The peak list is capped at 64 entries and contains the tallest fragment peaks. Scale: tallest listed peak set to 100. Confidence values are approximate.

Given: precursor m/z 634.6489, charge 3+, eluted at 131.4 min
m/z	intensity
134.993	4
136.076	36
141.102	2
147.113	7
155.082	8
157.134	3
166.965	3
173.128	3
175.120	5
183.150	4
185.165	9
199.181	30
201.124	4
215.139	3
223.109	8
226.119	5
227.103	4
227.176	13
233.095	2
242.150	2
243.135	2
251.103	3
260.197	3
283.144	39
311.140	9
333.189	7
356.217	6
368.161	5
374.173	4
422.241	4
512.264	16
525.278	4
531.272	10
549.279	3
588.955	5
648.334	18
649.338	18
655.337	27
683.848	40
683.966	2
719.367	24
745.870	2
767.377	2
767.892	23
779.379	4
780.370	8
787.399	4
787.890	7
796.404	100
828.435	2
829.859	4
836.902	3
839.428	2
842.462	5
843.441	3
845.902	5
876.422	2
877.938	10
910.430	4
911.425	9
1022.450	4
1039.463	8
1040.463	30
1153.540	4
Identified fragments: {"796.404": "y16^2+", "683.848": "y13^2+", "283.144": "a2", "136.076": "immonium Y", "655.337": "y12^2+", "719.367": "y14^2+", "767.892": "y15^2+", "649.338": "PYGIFA internal", "512.264": "y15^3+", "531.272": "y16^3+", "877.938": "y17^2+", "311.140": "b2", "155.082": "GP internal", "787.890": "y16-17^2+", "333.189": "y3", "175.120": "y1", "226.119": "GPA internal", "368.161": "b3", "787.399": "y16-18^2+", "525.278": "y10^2+"}
Matches:
  FYGPAGPYGIFAGRDASR 99%
Modified residues: none | Molecular formula: C88H124N24O24 | Monoisotopic mass: 1900.9220 Da | Mass error: +1.5 ppm | Bonds covered: 9 of 17 | From protein: Membrane-associated progesterone receptor component 2 (Pgrmc2, Q80UU9) | Protein positions: 130-147 | Organism: Mus musculus | Residues whose order the peaks leave open: P7-Y8, G9-D15, A16-S17

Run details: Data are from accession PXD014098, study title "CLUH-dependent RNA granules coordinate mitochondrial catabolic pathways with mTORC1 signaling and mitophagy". Organism: Mus musculus. Conditions of this sample: material: primary hepatocytes; genotype: liver-specific Cluh knockout. The sample was digested using trypsin. Instrument: Q Exactive; fragmentation: HCD.